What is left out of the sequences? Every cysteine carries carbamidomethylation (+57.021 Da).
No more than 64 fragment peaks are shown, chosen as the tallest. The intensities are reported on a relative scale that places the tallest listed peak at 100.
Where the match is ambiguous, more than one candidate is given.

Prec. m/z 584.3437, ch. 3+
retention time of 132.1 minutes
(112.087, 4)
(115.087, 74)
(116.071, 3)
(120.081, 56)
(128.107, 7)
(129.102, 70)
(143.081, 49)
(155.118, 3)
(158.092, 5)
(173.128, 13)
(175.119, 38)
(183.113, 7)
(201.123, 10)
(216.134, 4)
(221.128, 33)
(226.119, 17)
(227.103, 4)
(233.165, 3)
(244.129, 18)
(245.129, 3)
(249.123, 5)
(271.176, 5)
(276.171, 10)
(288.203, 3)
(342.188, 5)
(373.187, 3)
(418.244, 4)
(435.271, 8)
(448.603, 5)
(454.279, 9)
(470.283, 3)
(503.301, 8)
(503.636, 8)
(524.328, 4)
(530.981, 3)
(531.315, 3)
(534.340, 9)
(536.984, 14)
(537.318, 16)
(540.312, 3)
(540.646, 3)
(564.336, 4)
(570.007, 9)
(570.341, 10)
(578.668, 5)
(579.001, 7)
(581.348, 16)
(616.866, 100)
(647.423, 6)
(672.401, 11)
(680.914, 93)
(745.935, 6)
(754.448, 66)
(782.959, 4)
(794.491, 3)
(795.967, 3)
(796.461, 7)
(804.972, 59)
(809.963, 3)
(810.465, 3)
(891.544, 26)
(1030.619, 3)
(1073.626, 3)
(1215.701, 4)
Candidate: (carb)-VTFKANRPFLVFIR
Probability correct: 0.99
Lower-ranked matches: n/a
Modifications: carbamylation on the N-terminus | Formula: C84H131N23O18 | Calculated mass: 1750.0042 Da | Mass error: +2.9 ppm | Share of listed intensity explained: 83% | Source protein: Antithrombin-III (SERPINC1, P01008) | Position in protein: 432-445 | Order not fixed by the main ion series: none
Labelled peaks: y1 175.119; y2 288.203; y3 435.271; y4 534.340; y5 647.423; y6 794.491; y7 891.544; y8++ 524.328; y9++ 581.348; y10++ 616.866; y11++ 680.914; y11+++ 454.279; y12++ 754.448; y12+++ 503.301; y13++ 804.972; y13+++ 536.984; b1 143.081; b2 244.129; y1-NH3 158.092; y2-NH3 271.176; y3-NH3 418.244; y8-NH3 1030.619; y10-NH3 1215.701; y11-NH3++ 672.401; y12-NH3++ 745.935; y13-H2O++ 795.967; y13-NH3++ 796.461; b2-H2O 226.119; b3-H2O 373.187; a1 115.087; a2 216.134; parent-NH3+++ 578.668; int. TF-CO 221.128; int. PF 245.129; int. TF 249.123; int. FK 276.171; int. ANR 342.188; int. KANR 470.283; Imm-R-NH3 112.087; Imm-F 120.081; y12+++ isotope 503.636; y13+++ isotope 537.318; parent-NH3+++ isotope 579.001

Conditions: Source organism: Homo sapiens. The sample: method: Q Exactive, nanoUPLC C18, data-dependent MS/MS; material: archaeological dental calculus; extract: FASP tryptic peptides. Protease: trypsin. How were the ions fragmented? By HCD.